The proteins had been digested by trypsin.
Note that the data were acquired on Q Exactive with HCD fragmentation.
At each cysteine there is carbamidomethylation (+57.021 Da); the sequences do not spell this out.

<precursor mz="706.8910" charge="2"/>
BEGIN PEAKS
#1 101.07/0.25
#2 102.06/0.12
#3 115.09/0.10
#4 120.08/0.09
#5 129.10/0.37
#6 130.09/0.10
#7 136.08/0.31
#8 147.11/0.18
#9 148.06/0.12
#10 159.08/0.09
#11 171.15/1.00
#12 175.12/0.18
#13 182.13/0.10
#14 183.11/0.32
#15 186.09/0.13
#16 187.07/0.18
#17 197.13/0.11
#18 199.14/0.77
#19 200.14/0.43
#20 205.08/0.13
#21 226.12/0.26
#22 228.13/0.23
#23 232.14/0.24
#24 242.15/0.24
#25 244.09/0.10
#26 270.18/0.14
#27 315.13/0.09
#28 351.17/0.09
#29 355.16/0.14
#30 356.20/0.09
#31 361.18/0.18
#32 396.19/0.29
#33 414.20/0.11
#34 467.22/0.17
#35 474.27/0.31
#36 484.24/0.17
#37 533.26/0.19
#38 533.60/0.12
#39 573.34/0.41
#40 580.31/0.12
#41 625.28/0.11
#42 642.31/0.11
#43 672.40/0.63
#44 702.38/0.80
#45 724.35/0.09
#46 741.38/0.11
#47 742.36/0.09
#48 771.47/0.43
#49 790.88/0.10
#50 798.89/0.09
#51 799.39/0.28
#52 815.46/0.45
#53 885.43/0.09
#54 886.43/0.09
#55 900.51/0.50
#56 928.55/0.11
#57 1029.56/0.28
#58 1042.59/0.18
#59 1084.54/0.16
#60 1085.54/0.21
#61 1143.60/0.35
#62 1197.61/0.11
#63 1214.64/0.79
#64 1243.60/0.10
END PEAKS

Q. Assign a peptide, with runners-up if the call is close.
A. VVANEEVVVLEGR
Posterior probability: 0.99

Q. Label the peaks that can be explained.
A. [(175.12, "y_1+"), (232.14, "y_2+"), (361.18, "y_3+"), (474.27, "y_4+"), (573.34, "y_5+"), (672.40, "y_6+"), (771.47, "y_7+"), (900.51, "y_8+"), (1029.56, "y_9+"), (1143.60, "y_10+"), (1214.64, "y_11+"), (199.14, "b_2+"), (270.18, "b_3+"), (642.31, "b_6+"), (741.38, "b_7+"), (1197.61, "y_11-NH3+"), (625.28, "b_6-NH3+"), (724.35, "b_7-NH3+"), (171.15, "a_2+"), (159.08, "EG-CO internal"), (186.09, "AN internal"), (187.07, "EG internal"), (244.09, "NE internal"), (315.13, "ANE internal"), (414.20, "VANE internal"), (102.06, "immonium E")]

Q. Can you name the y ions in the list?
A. y1, y2, y3, y4, y5, y6, y7, y8, y9, y10 and y11.

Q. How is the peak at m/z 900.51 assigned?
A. The m/z 900.51 peak is y_8+, meaning the last 8 residues (EVVVLEGR), charge 1+.